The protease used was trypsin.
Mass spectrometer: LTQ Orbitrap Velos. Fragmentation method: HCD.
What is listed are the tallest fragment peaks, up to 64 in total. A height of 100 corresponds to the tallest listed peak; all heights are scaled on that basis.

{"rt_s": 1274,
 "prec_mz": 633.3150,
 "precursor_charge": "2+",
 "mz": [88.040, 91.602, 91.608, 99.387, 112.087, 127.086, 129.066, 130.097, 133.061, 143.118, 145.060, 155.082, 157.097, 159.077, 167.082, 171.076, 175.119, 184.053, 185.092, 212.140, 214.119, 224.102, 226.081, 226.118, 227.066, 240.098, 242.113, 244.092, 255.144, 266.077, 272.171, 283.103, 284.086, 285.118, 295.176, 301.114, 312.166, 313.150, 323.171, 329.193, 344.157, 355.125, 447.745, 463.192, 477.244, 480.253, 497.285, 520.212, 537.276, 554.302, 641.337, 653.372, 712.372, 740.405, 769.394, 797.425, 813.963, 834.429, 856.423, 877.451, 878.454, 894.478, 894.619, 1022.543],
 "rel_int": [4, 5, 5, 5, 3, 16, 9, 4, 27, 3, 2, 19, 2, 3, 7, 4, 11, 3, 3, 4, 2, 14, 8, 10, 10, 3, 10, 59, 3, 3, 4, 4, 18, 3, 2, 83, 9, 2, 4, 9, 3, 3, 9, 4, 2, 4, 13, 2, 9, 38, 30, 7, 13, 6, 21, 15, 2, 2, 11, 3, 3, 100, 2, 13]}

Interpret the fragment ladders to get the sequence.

The neutral mass of the precursor (m/z 633.3150, 2+) is 1264.615 Da.

Starting from water plus a proton (19.018), the y series reads from the C-terminus:
y1 175.119: +156.101 = R
y2 272.171: +97.052 = P
y3 329.193: +57.022 = G
y5 497.285: +168.092 = maybe A + P; order not shown
y6 554.302: +57.017 = G
y7 653.372: +99.070 = V
y8 740.405: +87.033 = S
y9 797.425: +57.020 = G
y10 894.478: +97.053 = P
y? 1022.543: +128.065 = maybe Q, or A + G; order not shown
What remains between the final y ion and the whole peptide (MH+)? 243.08 = maybe D + Q, or E + N; order not shown

The b series is read from the N-terminus and starts from a proton (1.007):
b2 244.092: +243.085 = maybe D + Q, or E + N, or G + W; order not shown
b3 301.114: +57.022 = G

Given the precursor mass, the b ion at 301.114 and the y ion at 894.478 break bonds that are 71.04 apart: A

Combined: [243.085]GAPGSVG[168.092]GPR. These steps give only the mass of each gap.

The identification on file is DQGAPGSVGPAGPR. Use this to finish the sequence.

243.085 = DQ (calculated 243.086)
168.092 = PA (calculated 168.090)
Peptide mass: 1264.616 Da (calculated).

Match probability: 99%
Fragment assignments:
mz,ion
175.119,y1
272.171,y2
329.193,y3
497.285,y5
554.302,y6
653.372,y7
740.405,y8
797.425,y9
894.478,y10
447.745,y10++
1022.543,y12
244.092,b2
301.114,b3
255.144,y2-NH3
312.166,y3-NH3
480.253,y5-NH3
537.276,y6-NH3
877.451,y10-NH3
226.081,b2-H2O
227.066,b2-NH3
283.103,b3-H2O
284.086,b3-NH3
355.125,b4-NH3
88.040,a1
127.086,int PG-CO
129.066,int GA
145.060,int GS
155.082,int PG
157.097,int VG
224.102,int PGS-H2O
226.118,int GAP
242.113,int PGS
313.150,int APGS
323.171,int PAGP
112.087,R-NH3 immonium
878.454,y10-NH3 iso1